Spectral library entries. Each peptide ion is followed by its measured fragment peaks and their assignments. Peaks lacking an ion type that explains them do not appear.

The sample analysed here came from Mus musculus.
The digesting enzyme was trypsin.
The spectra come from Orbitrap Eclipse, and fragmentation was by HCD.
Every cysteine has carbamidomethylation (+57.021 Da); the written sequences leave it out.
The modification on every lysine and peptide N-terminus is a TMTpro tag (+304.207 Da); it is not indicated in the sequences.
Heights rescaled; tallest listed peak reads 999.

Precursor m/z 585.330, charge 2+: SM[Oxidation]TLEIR
158.092 20 y1-NH3
175.119 110 y1
271.177 33 y2-NH3
288.203 273 y2
305.215 25 whole tag
364.252 52 a1
392.246 25 b1
530.330 60 y4
553.330 999 parent-CH4SO 2+
576.331 40 b3-CH4SO
614.351 24 y5-NH3
631.377 24 y5
640.330 27 b3
689.415 49 b4-CH4SO
714.414 14 y6-CH4SO
753.413 15 b4
818.457 148 b5-CH4SO
882.456 43 b5
931.539 12 b6-CH4SO
Certainty: 0.99

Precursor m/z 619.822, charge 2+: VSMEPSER
112.087 71 immonium R-NH3
158.092 82 y1-NH3
175.119 594 y1
287.135 46 y2-NH3
304.162 69 y2
305.214 186 whole tag
314.134 47 internal-EPS
376.287 84 a1
404.282 250 b1
471.219 326 y4-NH3
488.245 999 y4
491.314 120 b2
617.288 43 y5
622.354 138 b3
723.402 107 a4
748.328 59 y6
751.396 550 b4
835.358 223 y7
935.483 40 b6
Certainty: 0.99

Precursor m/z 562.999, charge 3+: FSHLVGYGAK
110.071 727 immonium H
120.081 209 immonium F
136.076 151 immonium Y
305.215 331 whole tag
329.685 253 b3-H2O 2+
338.690 999 b3 2+
395.232 266 b4 2+
444.766 64 b5 2+
451.320 840 y1
452.283 184 b1
473.278 62 b6 2+
521.304 96 b2-H2O
522.357 170 y2
539.315 651 b2
579.378 413 y3
648.378 107 a3
658.362 64 b3-H2O
676.373 449 b3
742.441 124 y4
799.462 346 y5
898.529 129 y6
Certainty: 0.99